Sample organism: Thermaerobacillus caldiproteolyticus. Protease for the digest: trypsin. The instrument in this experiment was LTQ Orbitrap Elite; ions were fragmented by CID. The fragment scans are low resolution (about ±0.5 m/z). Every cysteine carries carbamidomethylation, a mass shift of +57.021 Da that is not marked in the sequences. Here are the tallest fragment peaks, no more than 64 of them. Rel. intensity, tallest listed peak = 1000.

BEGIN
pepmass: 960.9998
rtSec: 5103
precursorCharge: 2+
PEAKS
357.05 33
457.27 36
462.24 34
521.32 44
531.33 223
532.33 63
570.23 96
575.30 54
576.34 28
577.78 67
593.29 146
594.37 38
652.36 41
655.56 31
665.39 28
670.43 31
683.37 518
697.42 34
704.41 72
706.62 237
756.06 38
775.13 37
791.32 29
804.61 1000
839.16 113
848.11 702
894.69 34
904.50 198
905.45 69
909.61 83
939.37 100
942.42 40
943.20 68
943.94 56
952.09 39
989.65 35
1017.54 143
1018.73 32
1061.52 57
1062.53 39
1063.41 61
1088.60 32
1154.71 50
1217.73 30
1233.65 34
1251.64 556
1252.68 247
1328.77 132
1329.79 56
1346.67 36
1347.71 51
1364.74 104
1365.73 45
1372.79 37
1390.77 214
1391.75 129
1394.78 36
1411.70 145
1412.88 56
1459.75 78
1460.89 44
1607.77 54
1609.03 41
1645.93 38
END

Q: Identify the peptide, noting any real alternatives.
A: LLSPVCPHIAEELWEK
Est. probability: 99%

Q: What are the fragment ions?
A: 462.24 y3, 575.30 y4, 704.41 y5, 1154.71 y9, 577.78 y9(2+), 1251.64 y10, 1411.70 y11, 706.62 y11(2+), 756.06 y12(2+), 1607.77 y13, 804.61 y13(2+), 848.11 y14(2+), 670.43 b6, 1088.60 b10, 1217.73 b11, 1346.67 b12, 1459.75 b13, 1645.93 b14, 1233.65 y10-H2O, 839.16 y14-H2O(2+), 652.36 b6-H2O, 1328.77 b12-H2O, 989.65 a9, 904.50 y7 or b8, 1017.54 y8 or b9, 952.09 parent-H2O(2+), 1252.68 y10 M+1, 1329.79 b12-H2O M+1, 1412.88 y11 M+1, 1460.89 b13 M+1

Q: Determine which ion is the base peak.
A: The signal at m/z 804.61 corresponds to y13(2+), namely the last 13 residues (PVCPHIAEELWEK), charge 2+.

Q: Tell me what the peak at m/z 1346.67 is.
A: Identity of m/z 1346.67: b12 - the first 12 residues (LLSPVCPHIAEE), charge 1+.